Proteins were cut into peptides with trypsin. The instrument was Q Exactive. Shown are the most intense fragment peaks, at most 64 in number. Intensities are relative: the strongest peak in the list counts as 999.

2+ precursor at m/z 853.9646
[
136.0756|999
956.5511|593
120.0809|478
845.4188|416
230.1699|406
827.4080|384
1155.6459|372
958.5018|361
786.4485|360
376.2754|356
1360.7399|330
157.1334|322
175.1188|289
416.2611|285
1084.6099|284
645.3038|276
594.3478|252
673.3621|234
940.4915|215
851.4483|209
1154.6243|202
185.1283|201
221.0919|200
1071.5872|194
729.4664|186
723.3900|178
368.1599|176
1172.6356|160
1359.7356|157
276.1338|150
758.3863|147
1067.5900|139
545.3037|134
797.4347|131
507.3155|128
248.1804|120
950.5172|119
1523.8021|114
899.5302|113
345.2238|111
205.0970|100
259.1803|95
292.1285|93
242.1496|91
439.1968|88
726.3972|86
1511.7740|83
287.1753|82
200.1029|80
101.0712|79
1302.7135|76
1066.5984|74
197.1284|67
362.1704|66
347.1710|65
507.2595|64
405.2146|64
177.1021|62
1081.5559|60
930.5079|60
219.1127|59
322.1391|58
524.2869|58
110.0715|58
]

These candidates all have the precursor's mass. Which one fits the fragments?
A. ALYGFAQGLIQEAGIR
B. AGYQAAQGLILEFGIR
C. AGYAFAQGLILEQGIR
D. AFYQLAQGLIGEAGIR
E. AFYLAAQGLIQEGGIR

Answer A: ALYGFAQGLIQEAGIR.

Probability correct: 99%
Matched peaks: 136.0756: imm. Y; 956.5511: y_9; 120.0809: imm. F; 1155.6459: y_11; 786.4485: y_7; 157.1334: a_2; 175.1188: y_1; 416.2611: y_4; 1084.6099: y_10; 673.3621: y_6; 185.1283: b_2; 221.0919: int(YG); 368.1599: int(YGF); 1359.7356: y_13; 276.1338: int(GFA); 1067.5900: y_10-NH3; 545.3037: y_5; 899.5302: y_8; 345.2238: y_3; 205.0970: int(GF); 242.1496: int(IQ); 439.1968: int(YGFA); 200.1029: int(AQ); 101.0712: imm. Q; 1302.7135: y_12; 1066.5984: y_10-H2O; 347.1710: int(FAQ); 405.2146: b_4; 177.1021: int(GF-CO); 219.1127: int(FA)